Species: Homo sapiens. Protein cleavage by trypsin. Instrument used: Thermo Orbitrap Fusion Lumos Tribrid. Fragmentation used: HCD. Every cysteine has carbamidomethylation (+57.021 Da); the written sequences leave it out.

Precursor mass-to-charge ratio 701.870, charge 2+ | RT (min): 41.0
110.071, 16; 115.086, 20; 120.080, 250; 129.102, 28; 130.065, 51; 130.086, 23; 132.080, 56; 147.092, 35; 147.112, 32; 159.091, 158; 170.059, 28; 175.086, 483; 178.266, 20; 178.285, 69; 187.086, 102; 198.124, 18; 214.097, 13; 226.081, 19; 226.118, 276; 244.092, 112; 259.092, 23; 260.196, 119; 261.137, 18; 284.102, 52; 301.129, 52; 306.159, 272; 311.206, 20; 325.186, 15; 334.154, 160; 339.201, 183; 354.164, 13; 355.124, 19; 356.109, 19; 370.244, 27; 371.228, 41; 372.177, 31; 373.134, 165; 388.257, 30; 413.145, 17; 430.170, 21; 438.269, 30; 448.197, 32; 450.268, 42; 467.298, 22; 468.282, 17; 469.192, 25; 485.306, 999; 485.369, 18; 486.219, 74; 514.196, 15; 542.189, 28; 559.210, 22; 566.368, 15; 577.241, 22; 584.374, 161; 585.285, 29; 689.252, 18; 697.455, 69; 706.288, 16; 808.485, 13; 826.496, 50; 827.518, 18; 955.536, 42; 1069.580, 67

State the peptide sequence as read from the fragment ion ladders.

For the precursor at m/z 701.870 in charge state 2+, the neutral mass is 1401.725 Da.

y series, read from the C-terminus, beginning at water plus a proton (19.018):
y1 147.112: +128.094 = K
y2 260.196: +113.084 = L/I
y3 388.257: +128.061 = Q
y4 485.306: +97.049 = P
y5 584.374: +99.068 = V
y6 697.455: +113.081 = L/I
y7 826.496: +129.041 = E
y8 955.536: +129.040 = E
y9 1069.580: +114.044 = N
End of the y ladder to MH+: 333.15 = possibly F + W (order not shown)

Reading from the N-terminal end, the b series starts at a proton (1.007):
b2 334.154: +333.147 = possibly F + W (order not shown)
b3 448.197: +114.043 = N
b4 577.241: +129.044 = E
b5 706.288: +129.047 = E

Result: {333.147}NEELVPQLK, incomplete where a mass is shown. Each L may be isoleucine.

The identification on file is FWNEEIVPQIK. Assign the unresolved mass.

333.147: FW, 333.148 by calculation
Peptide mass: 1401.729 Da (calculated).

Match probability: 99%
Matched peaks:
y1: 147.112
y2: 260.196
y3: 388.257
y4: 485.306
y5: 584.374
y6: 697.455
y7: 826.496
y8: 955.536
y9: 1069.580
b2: 334.154
b3: 448.197
b4: 577.241
b5: 706.288
y1-H2O: 129.102
y1-NH3: 130.086
y3-H2O: 370.244
y3-NH3: 371.228
y4-H2O: 467.298
y4-NH3: 468.282
y7-H2O: 808.485
b5-NH3: 689.252
a2: 306.159
int. PQ-CO: 198.124
int. NE-H2O: 226.081
int. PQ: 226.118
int. NE: 244.092
int. EE: 259.092
int. WN: 301.129
int. VPQ: 325.186
int. PQI: 339.201
int. EEI-H2O: 354.164
int. NEE-H2O: 355.124
int. EEI: 372.177
int. NEE: 373.134
int. WNE: 430.170
int. IVPQ: 438.269
int. NEEI: 486.219
int. WNEE: 559.210
immonium F: 120.080
immonium W: 159.091